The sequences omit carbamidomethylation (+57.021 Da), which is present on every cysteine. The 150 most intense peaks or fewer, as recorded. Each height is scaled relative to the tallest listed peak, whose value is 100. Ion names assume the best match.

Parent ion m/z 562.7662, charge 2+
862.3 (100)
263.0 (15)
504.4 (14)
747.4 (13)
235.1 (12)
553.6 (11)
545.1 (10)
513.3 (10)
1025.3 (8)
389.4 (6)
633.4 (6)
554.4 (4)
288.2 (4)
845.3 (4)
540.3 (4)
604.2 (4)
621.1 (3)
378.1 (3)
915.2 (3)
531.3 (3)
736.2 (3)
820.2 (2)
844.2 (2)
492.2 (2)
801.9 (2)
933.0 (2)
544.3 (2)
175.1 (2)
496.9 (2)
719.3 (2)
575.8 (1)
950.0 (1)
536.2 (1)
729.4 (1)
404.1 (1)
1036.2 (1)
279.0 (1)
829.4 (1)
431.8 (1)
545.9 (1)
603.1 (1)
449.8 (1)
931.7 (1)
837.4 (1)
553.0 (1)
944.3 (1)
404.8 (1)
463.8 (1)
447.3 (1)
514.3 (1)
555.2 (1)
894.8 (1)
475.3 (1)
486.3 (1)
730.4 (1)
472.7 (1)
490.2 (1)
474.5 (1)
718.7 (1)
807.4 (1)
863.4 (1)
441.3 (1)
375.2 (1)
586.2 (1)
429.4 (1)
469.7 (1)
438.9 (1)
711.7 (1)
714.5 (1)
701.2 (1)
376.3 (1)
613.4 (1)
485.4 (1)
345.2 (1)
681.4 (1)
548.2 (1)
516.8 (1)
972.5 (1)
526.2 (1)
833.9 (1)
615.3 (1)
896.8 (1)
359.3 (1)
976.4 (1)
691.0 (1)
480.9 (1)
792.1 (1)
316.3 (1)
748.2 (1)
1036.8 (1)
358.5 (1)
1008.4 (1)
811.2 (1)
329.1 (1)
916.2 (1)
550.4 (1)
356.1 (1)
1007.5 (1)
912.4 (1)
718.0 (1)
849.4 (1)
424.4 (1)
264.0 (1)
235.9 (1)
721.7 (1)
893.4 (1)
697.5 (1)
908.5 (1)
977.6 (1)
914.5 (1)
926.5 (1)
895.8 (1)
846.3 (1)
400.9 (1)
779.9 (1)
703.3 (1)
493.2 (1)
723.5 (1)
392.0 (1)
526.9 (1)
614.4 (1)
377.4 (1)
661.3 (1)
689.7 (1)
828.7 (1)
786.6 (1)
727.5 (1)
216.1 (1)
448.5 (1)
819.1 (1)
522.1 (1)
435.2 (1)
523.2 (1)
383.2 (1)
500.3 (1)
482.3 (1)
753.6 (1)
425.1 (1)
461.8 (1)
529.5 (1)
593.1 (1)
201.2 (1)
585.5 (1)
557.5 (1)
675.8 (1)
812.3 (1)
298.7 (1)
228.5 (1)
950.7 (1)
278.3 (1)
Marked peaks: 235.1 = a2; 263.0 = b2; 288.2 = y2; 378.1 = b3; 389.4 = y3; 492.2 = b4; 493.2 = b4 13C; 504.4 = y4 or y8-H2O++; 513.3 = y8++; 553.6 = p-H2O++; 604.2 = b5-NH3; 621.1 = b5; 633.4 = y5; 736.2 = b6; 747.4 = y6; 748.2 = y6 13C; 820.2 = b7-NH3; 844.2 = y7-H2O; 845.3 = y7-NH3; 846.3 = y7-NH3 13C; 862.3 = y7; 863.4 = y7 13C; 1025.3 = y8
Likeliest peptide: VYDNEDTLR (99%)
Modifications: none | Explained intensity: 71% | Bonds covered: 7 of 8 | Order not shown by the fragments: L8-R9

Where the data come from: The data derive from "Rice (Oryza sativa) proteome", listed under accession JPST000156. The biological material was derived from Oryza sativa. Shotgun proteogenomics of undifferentiated cultured rice cells to build a proteome database that maps peptides to the rice genome and finds novel gene features. Tryptic digests were analysed unfractionated or after strong cation exchange or isoelectric focusing fractionation. Conditions of this sample: material: undifferentiated cultured cells; extract: tryptic digest; fraction: SCX fraction 2. Digest: trypsin. Analysis was carried out on LTQ Orbitrap. Fragment masses are of low resolution, good to about 0.5 m/z.